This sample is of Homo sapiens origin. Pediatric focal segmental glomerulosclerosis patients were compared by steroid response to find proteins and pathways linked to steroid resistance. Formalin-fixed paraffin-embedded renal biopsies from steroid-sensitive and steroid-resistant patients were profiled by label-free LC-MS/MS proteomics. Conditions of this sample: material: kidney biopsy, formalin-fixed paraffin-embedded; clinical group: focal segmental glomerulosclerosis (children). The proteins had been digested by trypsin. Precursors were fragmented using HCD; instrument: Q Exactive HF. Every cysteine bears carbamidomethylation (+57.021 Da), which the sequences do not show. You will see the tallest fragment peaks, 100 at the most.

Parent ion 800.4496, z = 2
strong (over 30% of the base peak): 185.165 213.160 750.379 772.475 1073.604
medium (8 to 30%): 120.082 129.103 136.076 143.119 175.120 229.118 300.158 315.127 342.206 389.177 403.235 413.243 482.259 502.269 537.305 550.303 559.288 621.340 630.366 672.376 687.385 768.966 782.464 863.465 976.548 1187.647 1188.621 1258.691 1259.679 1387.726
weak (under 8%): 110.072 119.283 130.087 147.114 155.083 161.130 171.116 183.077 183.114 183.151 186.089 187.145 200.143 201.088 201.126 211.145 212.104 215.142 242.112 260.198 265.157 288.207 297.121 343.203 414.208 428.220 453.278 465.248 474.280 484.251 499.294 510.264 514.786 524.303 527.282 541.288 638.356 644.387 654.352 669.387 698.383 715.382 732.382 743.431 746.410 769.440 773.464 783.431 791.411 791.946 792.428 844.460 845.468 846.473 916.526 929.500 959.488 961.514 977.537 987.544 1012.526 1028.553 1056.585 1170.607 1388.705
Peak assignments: none
Best match: unassigned
Measured neutral mass: 1598.885 Da